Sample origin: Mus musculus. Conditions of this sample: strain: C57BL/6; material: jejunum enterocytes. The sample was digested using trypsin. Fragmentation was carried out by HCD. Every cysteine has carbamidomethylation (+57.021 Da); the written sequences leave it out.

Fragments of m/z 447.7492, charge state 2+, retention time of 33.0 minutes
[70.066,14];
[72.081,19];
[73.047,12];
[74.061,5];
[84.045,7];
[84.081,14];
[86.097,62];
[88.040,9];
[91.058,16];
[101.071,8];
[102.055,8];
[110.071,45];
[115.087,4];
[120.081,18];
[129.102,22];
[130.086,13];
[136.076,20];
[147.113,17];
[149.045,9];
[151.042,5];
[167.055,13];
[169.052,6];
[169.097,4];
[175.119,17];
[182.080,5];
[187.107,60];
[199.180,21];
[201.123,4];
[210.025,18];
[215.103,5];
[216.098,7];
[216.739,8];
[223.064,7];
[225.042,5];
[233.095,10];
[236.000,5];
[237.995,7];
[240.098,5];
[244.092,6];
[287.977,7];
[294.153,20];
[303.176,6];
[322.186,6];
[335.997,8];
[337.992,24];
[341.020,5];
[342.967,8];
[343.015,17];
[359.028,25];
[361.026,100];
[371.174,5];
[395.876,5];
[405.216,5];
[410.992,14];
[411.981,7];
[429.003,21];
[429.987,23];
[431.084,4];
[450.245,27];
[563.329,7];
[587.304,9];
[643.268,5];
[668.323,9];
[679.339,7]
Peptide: LLYEQTK (confidence 0.85)
Mods: none | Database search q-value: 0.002 | Protein: Beta-1,4 N-acetylgalactosaminyltransferase 2 (B4galnt2, Q09199) | Residues: 383-389 | Measured neutral mass: 893.484 Da
Labelled peaks: 147.113 y1, 668.323 y5, 129.102 y1-18, 130.086 y1-17, 199.180 a2, 74.061 immonium T, 84.045 immonium E-18, 84.081 immonium K-17, 86.097 immonium L/I, 101.071 immonium Q, 102.055 immonium E, 136.076 immonium Y